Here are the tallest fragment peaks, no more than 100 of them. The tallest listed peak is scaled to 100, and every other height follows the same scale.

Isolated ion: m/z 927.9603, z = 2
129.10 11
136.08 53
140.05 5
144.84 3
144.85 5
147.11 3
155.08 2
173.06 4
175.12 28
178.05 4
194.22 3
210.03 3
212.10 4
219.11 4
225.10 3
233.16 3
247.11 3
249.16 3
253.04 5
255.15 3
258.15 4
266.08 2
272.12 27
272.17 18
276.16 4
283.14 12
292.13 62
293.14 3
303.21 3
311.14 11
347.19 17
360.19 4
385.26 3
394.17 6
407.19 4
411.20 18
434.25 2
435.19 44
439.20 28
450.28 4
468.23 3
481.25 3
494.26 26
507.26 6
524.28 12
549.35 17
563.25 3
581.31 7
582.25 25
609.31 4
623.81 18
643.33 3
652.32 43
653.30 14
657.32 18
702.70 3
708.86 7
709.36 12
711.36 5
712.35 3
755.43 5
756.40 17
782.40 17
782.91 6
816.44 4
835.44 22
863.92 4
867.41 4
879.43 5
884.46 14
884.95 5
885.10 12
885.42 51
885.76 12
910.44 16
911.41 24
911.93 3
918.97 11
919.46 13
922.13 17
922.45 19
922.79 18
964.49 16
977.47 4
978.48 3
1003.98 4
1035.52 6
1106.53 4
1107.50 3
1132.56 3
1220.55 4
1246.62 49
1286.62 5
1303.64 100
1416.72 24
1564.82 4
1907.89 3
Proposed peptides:
  [Carbamidomethyl]-AYFLGPNAENGDVFKR, 70%
  anything else, 30%
Measured neutral mass: 1853.906 Da
Peak labels: 1303.64 y12, 292.13 b2, 136.08 imm. Y, 1246.62 y11, 652.32 y12^2, 439.20 b3, 175.12 y1, 272.12 GDV internal, 1416.72 y13, 835.44 y7, 411.20 a3, 623.81 y11^2, 782.40 y14^2, 549.35 y4, 964.49 y8, 283.14 PNA internal, 311.14 YF internal, 708.86 y13^2, 581.31 a5, 1035.52 y9, 1286.62 y12-17, 173.06 GD internal, 450.28 y3, 212.10 PN internal, 609.31 b5, 481.25 YFLG internal, 303.21 y2, 155.08 GP internal

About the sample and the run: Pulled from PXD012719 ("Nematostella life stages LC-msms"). Taxon: Nematostella vectensis. Digestion of the proteins employed trypsin. Fragmentation: HCD; instrument: Q Exactive.